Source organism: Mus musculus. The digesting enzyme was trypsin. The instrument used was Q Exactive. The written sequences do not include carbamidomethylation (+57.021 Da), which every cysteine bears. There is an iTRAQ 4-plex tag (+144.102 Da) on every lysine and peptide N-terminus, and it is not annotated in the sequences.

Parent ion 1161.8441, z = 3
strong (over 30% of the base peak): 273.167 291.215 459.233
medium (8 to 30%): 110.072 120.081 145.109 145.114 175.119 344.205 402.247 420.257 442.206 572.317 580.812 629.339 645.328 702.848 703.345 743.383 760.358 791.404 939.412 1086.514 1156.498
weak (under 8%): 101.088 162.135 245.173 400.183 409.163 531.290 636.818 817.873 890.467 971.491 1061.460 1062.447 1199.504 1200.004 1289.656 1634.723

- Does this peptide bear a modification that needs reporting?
  No, nothing to report.

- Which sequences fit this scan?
  QADIGNLDDFEEDNEDDDENRVNQEEK
Assignment confidence: 99%

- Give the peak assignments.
  * 120.081 = immonium F
* 145.109 = intact tag
* 245.173 = a1
* 273.167 = b1
* 291.215 = y1
* 344.205 = b2
* 400.183 = int(DIGN)
* 402.247 = y2-H2O
* 420.257 = y2
* 442.206 = b3-NH3
* 459.233 = b3
* 531.290 = y3-H2O
* 572.317 = b4
* 580.812 = y8++
* 629.339 = b5
* 636.818 = y9-NH3++
* 645.328 = y9++
* 702.848 = y10++
* 703.345 = y10++ iso1
* 743.383 = b6
* 760.358 = y11++
* 791.404 = y5
* 817.873 = y12++
* 890.467 = y6
* 939.412 = y14++
* 971.491 = b8
* 1061.460 = y16++
* 1086.514 = b9
* 1199.504 = y18++
* 1200.004 = y18++ iso1
* 1289.656 = y9
* 1634.723 = y12

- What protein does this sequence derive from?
  EH domain-binding protein 1 (Ehbp1, Q69ZW3), residues 180 to 206.

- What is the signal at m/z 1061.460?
  m/z 1061.460 = y16++; the last 16 residues (EDNEDDDENRVNQEEK), charge 2+.

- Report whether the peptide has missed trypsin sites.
  After R21; 1 in total.